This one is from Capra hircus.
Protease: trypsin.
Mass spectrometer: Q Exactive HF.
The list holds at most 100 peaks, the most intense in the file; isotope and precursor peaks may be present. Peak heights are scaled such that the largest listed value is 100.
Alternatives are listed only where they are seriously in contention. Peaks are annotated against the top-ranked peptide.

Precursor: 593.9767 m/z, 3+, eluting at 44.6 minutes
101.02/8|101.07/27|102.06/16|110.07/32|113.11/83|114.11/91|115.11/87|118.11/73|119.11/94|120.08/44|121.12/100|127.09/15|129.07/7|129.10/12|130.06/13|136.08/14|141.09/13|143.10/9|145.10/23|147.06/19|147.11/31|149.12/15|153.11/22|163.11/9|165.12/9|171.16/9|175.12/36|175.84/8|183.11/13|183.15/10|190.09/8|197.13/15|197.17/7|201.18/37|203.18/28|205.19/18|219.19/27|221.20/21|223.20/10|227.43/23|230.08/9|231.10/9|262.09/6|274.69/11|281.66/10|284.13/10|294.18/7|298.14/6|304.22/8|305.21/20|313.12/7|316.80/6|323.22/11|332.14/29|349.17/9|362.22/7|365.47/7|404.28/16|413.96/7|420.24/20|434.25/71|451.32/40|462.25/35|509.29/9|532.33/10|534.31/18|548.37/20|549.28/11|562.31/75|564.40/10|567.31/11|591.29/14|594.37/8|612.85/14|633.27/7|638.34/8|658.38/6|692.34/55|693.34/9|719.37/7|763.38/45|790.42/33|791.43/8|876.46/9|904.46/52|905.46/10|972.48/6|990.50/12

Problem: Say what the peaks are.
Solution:
121.12,tag reporter
119.11,tag reporter
114.11,tag reporter
115.11,tag reporter
113.11,tag reporter
562.31,b(2)
118.11,tag reporter
434.25,b(1)
692.34,y(5)
904.46,b(5)
763.38,y(6)
175.12,y(1)
462.25,y(3)
790.42,b(4)
332.14,y(2)-NH3
101.07,imm Q
305.21,intact tag
534.31,a(2)
102.06,imm E
591.29,y(4)
990.50,y(8)
349.17,y(2)
876.46,y(7)
693.34,y(5) M+1
791.43,b(4) M+1
972.48,y(8)-H2O
658.38,b(3)-NH3

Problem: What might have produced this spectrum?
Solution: [+304.2054]-EQIDNLATELC[+71.0371]R
Confidence: highly likely

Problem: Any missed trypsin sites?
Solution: No, none.

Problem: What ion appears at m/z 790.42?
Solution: m/z 790.42 = b(4); the first 4 residues (EQID), charge 1+.

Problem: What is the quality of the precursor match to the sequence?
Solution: The deviation from the calculated m/z of 593.9786 is -3.2 ppm.

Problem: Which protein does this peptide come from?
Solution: SNARE-associated protein Snapin (SNAPIN, A0A452F662), residues 56 to 67.